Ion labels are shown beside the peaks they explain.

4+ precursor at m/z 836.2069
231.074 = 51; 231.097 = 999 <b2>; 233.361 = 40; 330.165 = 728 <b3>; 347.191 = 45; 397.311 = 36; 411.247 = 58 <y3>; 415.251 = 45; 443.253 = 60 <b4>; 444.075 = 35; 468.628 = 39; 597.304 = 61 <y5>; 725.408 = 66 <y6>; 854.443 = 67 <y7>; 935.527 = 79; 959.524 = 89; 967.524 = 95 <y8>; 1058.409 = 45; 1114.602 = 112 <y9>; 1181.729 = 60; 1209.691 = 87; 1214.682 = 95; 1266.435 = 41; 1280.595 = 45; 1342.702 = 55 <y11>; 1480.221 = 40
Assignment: TEVLPVVIRPPTSYVPNHEVFLEKADVHR, fairly high
Modified residues: none
Mass error: +1.6 ppm
Share of listed intensity explained: 73%
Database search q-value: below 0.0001
Protein match: Small ribosomal subunit protein mS41 (LtaPh_3306500, A0A640KQY2)
Residues: 38-66
Organism: Leishmania tarentolae

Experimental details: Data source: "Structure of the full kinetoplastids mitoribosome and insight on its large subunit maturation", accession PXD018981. Organisms in this study: Leishmania tarentolae and Trypanosoma cruzi cruzi. Proteins were cut into peptides with trypsin. Acquisition details: instrument Q Exactive, fragmentation HCD.